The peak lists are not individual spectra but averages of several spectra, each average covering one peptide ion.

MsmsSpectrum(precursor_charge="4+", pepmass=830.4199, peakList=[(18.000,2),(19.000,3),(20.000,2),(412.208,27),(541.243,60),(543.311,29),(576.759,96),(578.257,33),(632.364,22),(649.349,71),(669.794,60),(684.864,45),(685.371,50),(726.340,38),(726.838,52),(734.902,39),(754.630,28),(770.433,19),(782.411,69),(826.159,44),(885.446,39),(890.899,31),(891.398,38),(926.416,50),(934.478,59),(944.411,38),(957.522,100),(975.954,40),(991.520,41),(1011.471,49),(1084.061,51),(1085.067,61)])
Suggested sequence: FSAHEVLC[Carbamidomethyl]HAWIVDDAVAPDKPIDSAVLSR
Est. probability: 0.90
PTMs: carbamidomethylation on C8
Monoisotopic mass: 3317.6503 Da
Share of listed intensity explained: 76%
Backbone bonds with an ion: 12 of 29
Stretches of unproven order: F1-C8, V13-D15, P19-D20, P22-D24, S25-R30
Annotated peaks:
  412.21 internal-APDK
  541.24 b9++
  543.31 y10++
  576.76 b10++
  632.36 y6
  649.35 y12++
  669.79 b11++
  684.86 y13++
  685.37 y13++ iso1
  726.34 b12++
  726.84 b12++ iso1
  826.16 prec-NH3++++
  890.90 b15++
  891.40 b15++ iso1
  926.42 b16++
  934.48 y18++
  944.41 b8
  957.52 y9
  975.95 b17++
  1011.47 b18++
  1084.06 y20++

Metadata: Species of origin: Zea mays. Precursor fragmentation: CID.